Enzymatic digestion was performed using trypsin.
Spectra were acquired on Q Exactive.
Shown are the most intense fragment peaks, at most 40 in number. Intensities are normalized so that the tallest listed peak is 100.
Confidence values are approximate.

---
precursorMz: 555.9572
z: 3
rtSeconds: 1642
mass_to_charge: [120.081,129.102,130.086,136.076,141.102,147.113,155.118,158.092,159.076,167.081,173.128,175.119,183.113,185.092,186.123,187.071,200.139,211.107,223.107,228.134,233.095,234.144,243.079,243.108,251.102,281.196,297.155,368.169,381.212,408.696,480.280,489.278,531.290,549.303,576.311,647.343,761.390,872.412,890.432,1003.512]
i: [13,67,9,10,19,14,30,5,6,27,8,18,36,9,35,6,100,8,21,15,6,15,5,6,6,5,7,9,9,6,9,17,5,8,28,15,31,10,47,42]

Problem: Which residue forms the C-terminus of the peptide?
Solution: Residue: arginine (R).

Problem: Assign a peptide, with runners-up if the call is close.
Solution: NISYGKIENASGGTVR
Chance of being right: 0.99

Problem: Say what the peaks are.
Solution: {"y1": 175.119, "y5": 489.278, "y6": 576.311, "y7": 647.343, "y8": 761.390, "y9": 890.432, "y10": 1003.512, "b2": 228.134, "y1-NH3": 158.092, "b2-NH3": 211.107, "b3-H2O": 297.155, "a2": 200.139, "internal AS": 159.076, "internal GK": 186.123, "internal SY-CO": 223.107, "internal SY": 251.102, "imm(Y)": 136.076}

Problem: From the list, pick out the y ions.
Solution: y1, y5, y6, y7, y8, y9 and y10.

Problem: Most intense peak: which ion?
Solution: You are looking at a2 at m/z 200.139, which corresponds to the first 2 residues (NI), charge 1+, minus CO.

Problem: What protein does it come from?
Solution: Nucleotide-binding protein BG04_2957 (BG04_2957, A0A0B6AL62), residues 79 to 94.